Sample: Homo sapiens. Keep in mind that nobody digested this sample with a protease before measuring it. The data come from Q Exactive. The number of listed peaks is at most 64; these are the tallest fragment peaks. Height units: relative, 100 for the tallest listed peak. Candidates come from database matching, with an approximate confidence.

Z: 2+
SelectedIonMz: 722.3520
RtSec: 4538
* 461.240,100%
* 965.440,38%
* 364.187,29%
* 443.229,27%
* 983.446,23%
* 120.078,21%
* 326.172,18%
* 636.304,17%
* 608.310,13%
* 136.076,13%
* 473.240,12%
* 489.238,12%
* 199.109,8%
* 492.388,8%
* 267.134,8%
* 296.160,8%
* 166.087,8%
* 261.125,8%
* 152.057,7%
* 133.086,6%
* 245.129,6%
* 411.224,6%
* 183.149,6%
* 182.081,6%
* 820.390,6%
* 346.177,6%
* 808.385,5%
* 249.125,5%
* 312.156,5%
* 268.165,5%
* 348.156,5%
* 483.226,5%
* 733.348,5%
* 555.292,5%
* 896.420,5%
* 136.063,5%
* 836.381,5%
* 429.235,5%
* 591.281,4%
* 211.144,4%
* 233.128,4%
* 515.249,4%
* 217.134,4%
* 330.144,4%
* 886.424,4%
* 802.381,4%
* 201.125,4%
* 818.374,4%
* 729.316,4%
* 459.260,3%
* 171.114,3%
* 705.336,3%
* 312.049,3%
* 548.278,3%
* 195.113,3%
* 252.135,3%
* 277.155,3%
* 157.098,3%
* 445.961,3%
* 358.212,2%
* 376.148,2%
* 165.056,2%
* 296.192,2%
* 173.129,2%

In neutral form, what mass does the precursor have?
In daltons, 1442.689, from (m/z − 1.00728) × 2.

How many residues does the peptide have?
Residues: 12.

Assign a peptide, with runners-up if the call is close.
FPIDYPYSPPTF, near certain, 99%

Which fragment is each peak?
imm(Y) = 136.076, y1 = 166.087, int. PT-CO = 171.114, int. PI-CO = 183.149, int. PP = 195.113, int. PT = 199.109, int. PI = 211.144, a2 = 217.134, int. YP-CO = 233.128, b2 = 245.129, y2-H2O = 249.125, int. YP = 261.125, y2 = 267.134, int. PPT = 296.160, int. PID = 326.172, int. PYS-H2O = 330.144, y3-H2O = 346.177, int. PYS = 348.156, b3 = 358.212, y3 = 364.187, int. DYP = 376.148, y4-H2O = 443.229, y4 = 461.240, b4 = 473.240, int. PIDY = 489.238, y5 = 548.278, a5 = 608.310, b5 = 636.304, y7 = 808.385, b7 = 896.420, b8-H2O = 965.440, b8 = 983.446

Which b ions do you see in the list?
b2, b3, b4, b5, b7 and b8.